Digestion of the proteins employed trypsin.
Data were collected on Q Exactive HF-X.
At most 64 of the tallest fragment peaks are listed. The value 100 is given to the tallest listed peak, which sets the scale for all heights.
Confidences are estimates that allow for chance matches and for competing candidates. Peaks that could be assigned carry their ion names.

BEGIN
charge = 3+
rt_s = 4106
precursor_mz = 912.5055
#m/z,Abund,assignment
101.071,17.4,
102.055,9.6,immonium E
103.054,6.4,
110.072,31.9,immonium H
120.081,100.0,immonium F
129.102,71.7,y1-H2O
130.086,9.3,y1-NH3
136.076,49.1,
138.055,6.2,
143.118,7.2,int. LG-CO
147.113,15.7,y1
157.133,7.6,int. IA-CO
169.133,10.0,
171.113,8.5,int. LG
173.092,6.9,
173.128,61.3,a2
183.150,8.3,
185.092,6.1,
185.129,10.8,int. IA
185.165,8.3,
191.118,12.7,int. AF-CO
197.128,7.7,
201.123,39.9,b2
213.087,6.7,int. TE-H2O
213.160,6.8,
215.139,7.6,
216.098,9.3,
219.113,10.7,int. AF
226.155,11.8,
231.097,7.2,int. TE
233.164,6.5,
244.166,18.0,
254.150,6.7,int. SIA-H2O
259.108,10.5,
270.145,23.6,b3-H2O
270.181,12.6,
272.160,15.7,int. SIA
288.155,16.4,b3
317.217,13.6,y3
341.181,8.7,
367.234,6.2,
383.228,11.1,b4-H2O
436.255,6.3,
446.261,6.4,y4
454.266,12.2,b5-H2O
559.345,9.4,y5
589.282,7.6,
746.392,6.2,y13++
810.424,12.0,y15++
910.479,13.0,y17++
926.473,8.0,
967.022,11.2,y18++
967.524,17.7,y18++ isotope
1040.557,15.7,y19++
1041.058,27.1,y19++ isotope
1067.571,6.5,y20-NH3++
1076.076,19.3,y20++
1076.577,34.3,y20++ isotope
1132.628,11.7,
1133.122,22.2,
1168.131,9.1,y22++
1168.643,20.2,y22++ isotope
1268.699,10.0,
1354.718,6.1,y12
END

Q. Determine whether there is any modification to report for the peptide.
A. The answer is no.

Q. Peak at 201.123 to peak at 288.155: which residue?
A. A gap of 87.032 fits serine (S), residue mass 87.032.

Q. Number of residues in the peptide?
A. Its length is 26 residues.

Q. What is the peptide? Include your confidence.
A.
* SISIALAFLSLGAHDHTVTEILEGLK | 0.99